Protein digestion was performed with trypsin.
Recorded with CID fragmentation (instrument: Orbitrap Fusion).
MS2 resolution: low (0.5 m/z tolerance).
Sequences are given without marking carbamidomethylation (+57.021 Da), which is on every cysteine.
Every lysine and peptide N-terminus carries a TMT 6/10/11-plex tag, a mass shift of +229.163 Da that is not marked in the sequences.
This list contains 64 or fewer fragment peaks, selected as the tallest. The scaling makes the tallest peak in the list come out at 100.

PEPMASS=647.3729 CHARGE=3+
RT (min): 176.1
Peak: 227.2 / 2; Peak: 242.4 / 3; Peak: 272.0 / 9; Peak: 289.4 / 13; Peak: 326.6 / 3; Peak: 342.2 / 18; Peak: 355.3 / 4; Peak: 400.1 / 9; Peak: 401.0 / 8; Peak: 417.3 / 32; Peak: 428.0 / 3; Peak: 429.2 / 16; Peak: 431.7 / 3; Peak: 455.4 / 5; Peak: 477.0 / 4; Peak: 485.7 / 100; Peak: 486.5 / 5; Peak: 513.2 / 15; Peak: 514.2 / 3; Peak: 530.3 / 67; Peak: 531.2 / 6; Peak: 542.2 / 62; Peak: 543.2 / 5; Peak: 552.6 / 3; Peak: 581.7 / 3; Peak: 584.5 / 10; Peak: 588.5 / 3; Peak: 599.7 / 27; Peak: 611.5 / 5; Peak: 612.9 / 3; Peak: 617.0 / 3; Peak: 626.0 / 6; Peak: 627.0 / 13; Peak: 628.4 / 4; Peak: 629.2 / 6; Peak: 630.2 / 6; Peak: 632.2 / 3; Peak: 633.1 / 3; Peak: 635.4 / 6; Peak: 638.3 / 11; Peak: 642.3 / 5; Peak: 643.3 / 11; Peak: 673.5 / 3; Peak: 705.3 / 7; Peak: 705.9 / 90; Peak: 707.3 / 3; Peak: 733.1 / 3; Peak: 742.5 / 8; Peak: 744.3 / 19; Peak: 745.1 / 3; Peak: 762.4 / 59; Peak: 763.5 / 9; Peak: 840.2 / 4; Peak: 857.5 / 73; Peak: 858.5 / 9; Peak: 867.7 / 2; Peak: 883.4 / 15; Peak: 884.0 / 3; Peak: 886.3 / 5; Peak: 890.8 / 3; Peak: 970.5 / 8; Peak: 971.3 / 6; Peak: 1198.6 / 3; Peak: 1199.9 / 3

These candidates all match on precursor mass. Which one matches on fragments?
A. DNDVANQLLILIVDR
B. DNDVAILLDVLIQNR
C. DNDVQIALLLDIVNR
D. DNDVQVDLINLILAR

Option B: DNDVAILLDVLIQNR. Count of matched b and y ions: 4 for A, 13 for B, 3 for C and 1 for D.

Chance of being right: 0.99
Annotation:
m/z 400.1: y_3-NH3
m/z 417.3: y_3
m/z 429.2: y_7 2+
m/z 485.7: y_8 2+ or b_7 2+
m/z 513.2: y_4-NH3
m/z 514.2: y_4-NH3 isotope
m/z 530.3: y_4
m/z 531.2: y_4 isotope
m/z 542.2: y_9 2+ or b_8 2+
m/z 599.7: b_9 2+
m/z 643.3: y_5
m/z 705.9: b_11 2+
m/z 742.5: y_6
m/z 744.3: b_5
m/z 762.4: b_12 2+
m/z 857.5: y_7 or b_6
m/z 883.4: b_14 2+
m/z 970.5: y_8 or b_7
m/z 1198.6: b_9